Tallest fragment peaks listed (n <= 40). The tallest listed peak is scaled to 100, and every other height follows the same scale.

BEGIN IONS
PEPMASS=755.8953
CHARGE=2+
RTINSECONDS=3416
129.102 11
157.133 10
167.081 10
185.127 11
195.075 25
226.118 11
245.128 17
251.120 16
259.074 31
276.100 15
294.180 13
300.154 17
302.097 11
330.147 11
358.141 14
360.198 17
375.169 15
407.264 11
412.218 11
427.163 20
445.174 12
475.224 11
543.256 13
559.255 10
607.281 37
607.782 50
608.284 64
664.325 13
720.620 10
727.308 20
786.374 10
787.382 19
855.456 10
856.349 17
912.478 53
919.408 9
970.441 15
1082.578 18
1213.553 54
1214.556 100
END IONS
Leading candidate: LADEGIGGDIYLFK
Conf.: 99%
Close rivals: none found
Theoretical neutral mass: 1509.7715 Da | Precursor mass error: +3.0 ppm | Matched intensity: 18% | Cleavages seen: 7 of 13 | Protein: Pup--protein ligase (pafA, A0QZ42) | Position in protein: 97-110 | Stretches of unproven order: L1-A2, G5-I6, G8-Y11, F13-K14
Peaks accounted for:
y_1-18	129.102
a_2	157.133
b_2	185.127
y_2	294.180
b_3	300.154
y_3	407.264
y_7	855.456
y_8	912.478
y_10	1082.578
Further peaks fit a co-eluting peptide: QM[Oxidation]VSVATAMIPFLEHDDANR/3 at m/z 754.36, with b_2 276.100, y_3 360.198, b_3 375.169, y_4 475.224, y_6 727.308, y_7 856.349, y_10 1213.553

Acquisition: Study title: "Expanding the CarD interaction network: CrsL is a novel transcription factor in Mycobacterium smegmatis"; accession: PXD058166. The sample derives from Mycolicibacterium smegmatis. Sample details: material: cells; genotype: CarD-FLAG; treatment: anhydrotetracycline induction; dose: 1 ng/mL anhydrotetracycline; time: exponential phase (6 h); medium: Middlebrook 7H9 with 0.2% glycerol and 0.05% Tween 80; extract: anti-FLAG immunoprecipitation eluate. Digest: trypsin. The peptide ions were fragmented by HCD; the mass spectrometer was Orbitrap Fusion Lumos.